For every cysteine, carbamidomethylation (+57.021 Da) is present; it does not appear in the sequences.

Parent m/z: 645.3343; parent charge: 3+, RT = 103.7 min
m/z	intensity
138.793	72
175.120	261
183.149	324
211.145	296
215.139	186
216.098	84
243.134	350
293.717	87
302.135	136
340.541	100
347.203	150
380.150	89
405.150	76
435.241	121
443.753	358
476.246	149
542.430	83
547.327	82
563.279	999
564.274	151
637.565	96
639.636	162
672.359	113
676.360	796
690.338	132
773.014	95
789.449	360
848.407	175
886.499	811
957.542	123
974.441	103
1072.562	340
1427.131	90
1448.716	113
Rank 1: LEFTGQSVDAPLLSETAR (confidence 99%)
Calculated monoisotopic mass: 1932.9793 Da | Precursor error: +0.9 ppm | Intensity explained: 76% | Backbone bonds with an ion: 10 of 17 | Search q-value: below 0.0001 | Taxon: Escherichia coli | Precursor neutral mass: 1932.981 Da | Order not shown by the fragments: L1-E2, F3-V8, T16-A17
Ions assigned: {"175.120": "y1+", "183.149": "int PL-CO", "211.145": "int PL", "215.139": "a2+", "216.098": "int QS", "243.134": "b2+", "302.135": "int SVD", "347.203": "y3+", "435.241": "y8-NH3++", "443.753": "y8++", "476.246": "y4+", "563.279": "y5+", "676.360": "y6+", "789.449": "y7+", "886.499": "y8+", "957.542": "y9+", "1072.562": "y10+"}

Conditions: The study covers Escherichia coli and Bacillus subtilis subsp. subtilis 6051-HGW. The sample: strain: K12; material: cells; medium: M9 minimal medium with glucose; treatment: glucose-2-13C labeling; dose: 0% 13C2 glucose (natural abundance). Peptides were generated by digestion with trypsin. Mass spectrometer Q Exactive Plus, fragmentation HCD.